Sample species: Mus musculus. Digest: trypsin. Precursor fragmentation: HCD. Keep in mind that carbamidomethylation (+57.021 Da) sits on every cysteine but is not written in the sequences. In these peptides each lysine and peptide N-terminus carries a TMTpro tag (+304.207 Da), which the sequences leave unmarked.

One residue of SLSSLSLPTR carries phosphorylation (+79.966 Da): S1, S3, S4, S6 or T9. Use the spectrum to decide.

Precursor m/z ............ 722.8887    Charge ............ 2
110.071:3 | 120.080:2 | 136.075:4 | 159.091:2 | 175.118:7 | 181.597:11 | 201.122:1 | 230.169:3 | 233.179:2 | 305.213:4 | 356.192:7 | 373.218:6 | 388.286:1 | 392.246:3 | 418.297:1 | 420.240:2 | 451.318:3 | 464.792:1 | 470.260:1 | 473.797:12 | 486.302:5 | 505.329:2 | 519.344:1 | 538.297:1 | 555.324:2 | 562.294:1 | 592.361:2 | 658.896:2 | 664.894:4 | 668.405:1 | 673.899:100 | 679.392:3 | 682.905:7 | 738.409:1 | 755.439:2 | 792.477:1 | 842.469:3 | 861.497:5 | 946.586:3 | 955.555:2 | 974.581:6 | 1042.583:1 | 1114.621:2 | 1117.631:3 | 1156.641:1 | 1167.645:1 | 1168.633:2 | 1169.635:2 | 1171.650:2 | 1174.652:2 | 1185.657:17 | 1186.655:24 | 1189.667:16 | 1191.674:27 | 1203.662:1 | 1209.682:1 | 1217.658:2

Assigned site S6: SLSSLS(+79.97)LPTR. S6, not S4, is consistent with b4+ at 679.392 and b5+ at 792.477. The ions b3+ at 592.361, b4+ at 679.392 and b5+ at 792.477 fit S6 and not S3. The modification must be on S6, not on T9, to fit y3+ at 373.218 and y4+ at 486.302.

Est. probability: 0.99
Fragment annotation: 175.118 y1+ +R; 373.218 y3+ +PT; 486.302 y4+ +L; 392.246 b1+ +S; 505.329 b2+ +L; 592.361 b3+ +S; 679.392 b4+ +S; 792.477 b5+ +L; 356.192 y3-NH3+; 555.324 y5-H3PO4+; 668.405 y6-H3PO4+; 755.439 y7-H3PO4+; 842.469 y8-H3PO4+; 955.555 y9-H3PO4+; 861.497 b6-H3PO4+; 974.581 b7-H3PO4+; 673.899 p-H3PO4++; 201.122 int LS; 305.213 tag ion